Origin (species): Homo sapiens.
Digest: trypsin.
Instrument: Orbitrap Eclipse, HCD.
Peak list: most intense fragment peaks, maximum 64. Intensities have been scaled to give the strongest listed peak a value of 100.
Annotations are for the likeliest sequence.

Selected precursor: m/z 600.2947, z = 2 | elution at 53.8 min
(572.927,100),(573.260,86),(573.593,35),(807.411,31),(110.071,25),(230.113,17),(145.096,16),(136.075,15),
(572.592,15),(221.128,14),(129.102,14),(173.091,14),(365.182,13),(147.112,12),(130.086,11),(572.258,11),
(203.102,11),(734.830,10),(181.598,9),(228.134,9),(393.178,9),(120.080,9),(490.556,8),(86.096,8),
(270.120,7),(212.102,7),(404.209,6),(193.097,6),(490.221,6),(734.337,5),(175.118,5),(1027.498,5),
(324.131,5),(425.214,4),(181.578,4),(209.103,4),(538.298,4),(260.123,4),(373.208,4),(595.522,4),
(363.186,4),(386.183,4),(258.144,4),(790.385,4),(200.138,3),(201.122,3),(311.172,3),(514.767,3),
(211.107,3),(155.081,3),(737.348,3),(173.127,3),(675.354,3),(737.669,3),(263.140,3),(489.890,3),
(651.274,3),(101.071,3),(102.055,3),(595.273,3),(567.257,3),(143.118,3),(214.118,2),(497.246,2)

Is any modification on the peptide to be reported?
Negative.

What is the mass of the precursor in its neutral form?
Using (m/z − 1.00728) × 2, the mass is 1198.575 Da.

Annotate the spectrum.
86.096 (L/I immonium) | 110.071 (H immonium) | 136.075 (Y immonium) | 145.096 (a2) | 155.081 (b2-18) | 173.091 (b2) | 212.102 (b3-18) | 230.113 (b3) | 270.120 (y2) | 311.172 (internal PNV) | 365.182 (a4) | 393.178 (b4) | 404.209 (y7(2+)) | 425.214 (internal PNVN) | 497.246 (y4) | 538.298 (internal PNVNI) | 675.354 (internal PNVNIH) | 790.385 (y7-17) | 807.411 (y7) | 1027.498 (y9)

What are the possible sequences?
TAGYPNVNIHN
Posterior probability: 0.99
Close rivals: -